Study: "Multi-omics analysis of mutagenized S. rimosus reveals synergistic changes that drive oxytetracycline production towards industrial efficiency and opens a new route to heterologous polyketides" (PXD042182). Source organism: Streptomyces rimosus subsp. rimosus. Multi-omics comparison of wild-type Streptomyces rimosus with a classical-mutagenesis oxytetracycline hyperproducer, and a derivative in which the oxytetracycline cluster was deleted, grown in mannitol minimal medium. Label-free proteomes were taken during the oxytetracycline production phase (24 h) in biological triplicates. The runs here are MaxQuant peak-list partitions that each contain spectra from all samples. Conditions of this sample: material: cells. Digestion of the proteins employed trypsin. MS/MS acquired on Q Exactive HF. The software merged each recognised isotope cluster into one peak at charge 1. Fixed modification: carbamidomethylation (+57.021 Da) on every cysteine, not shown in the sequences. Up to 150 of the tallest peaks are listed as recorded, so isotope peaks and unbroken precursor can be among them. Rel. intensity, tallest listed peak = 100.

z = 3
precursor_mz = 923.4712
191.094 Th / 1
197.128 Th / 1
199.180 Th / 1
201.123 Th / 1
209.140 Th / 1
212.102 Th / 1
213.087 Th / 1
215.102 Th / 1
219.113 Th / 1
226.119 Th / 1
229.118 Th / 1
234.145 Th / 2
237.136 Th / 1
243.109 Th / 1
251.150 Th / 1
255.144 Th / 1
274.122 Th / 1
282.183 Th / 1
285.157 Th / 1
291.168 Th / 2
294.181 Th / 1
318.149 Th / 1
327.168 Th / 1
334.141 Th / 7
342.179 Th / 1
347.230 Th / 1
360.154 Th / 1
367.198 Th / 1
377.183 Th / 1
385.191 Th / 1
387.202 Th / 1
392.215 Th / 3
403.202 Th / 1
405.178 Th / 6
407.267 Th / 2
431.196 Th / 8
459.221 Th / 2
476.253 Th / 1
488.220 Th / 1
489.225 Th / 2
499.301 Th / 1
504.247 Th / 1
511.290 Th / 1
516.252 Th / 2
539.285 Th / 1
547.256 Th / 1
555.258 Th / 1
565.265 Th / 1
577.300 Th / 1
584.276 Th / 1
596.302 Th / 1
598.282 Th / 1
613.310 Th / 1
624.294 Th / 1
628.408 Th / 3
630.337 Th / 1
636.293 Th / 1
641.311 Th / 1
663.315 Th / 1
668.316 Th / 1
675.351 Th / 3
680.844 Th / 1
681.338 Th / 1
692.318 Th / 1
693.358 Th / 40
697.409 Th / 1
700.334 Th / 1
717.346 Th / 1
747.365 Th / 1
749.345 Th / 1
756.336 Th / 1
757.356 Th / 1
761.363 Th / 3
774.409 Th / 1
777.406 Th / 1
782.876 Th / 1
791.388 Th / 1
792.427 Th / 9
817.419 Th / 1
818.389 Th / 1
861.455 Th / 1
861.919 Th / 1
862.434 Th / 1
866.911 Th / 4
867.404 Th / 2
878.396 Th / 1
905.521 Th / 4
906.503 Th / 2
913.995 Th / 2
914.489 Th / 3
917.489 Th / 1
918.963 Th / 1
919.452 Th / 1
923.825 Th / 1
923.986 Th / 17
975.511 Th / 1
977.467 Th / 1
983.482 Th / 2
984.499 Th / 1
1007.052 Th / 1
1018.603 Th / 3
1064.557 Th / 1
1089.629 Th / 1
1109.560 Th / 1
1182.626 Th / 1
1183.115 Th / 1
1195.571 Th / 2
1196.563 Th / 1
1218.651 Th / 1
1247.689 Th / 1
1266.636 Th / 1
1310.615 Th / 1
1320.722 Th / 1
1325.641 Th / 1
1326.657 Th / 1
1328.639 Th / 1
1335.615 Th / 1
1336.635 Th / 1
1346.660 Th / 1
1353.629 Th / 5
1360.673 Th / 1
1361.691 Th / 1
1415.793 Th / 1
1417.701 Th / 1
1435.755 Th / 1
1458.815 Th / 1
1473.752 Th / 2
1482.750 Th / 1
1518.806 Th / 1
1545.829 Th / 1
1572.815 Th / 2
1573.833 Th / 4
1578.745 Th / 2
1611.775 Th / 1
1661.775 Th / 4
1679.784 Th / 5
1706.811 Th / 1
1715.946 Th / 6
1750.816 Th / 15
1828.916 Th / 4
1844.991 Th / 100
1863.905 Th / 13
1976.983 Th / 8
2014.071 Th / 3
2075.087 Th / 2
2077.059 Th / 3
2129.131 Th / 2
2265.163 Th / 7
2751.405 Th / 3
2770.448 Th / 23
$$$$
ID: GEFAVHDARPDGTPAGTALLVPGFTGSK (99%)
Monoisotopic mass: 2767.3929 Da
Precursor mass error: -0.4 ppm
Intensity explained: 42%
Bonds covered: 21 of 27
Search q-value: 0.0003
Protein: Short chain dehydrogenase (SRIMR7_13705, A0ABY3YZQ7)
Measured neutral mass: 2767.392 Da
Annotation: y7 (693.358), b18 (1750.816), b19 (1863.905), y8 (792.427), b20 (1976.983), y23 (2265.163), b3 (334.141), b4 (405.178), b17 (1679.784), b13 (1353.629), b18-H2O++ (866.911), y9 (905.521), b17-H2O (1661.775), y17 (1573.833), y10 (1018.603), y4 (392.215), y7-H2O (675.351), b15++ (761.363), b11 (1195.571), y3 (291.168), b16 (1578.745), y2 (234.145), b9 (983.482), a4 (377.183), y22++ (1064.557), b7 (756.336), b13-H2O (1335.615), y21++ (1007.052), a6 (613.310), y11 (1089.629), int(PAG) (226.119), y6 (596.302), y24++ (1182.626), b6 (641.311), int(PGFTGS) (547.256), y13 (1247.689), b5 (504.247), a5 (476.253), b13-H2O++ (668.316), precursor-H2O+++ (917.489), b11++ (598.282), int(FA) (219.113), y15 (1415.793), int(VH) (237.136), y8-H2O (774.409), int(PD) (213.087), y5 (539.285), int(VP) (197.128), y26+++ (861.455), int(PAGTAL) (511.290), int(GTPA) (327.168), int(PGFT) (403.202), int(VH-CO) (209.140)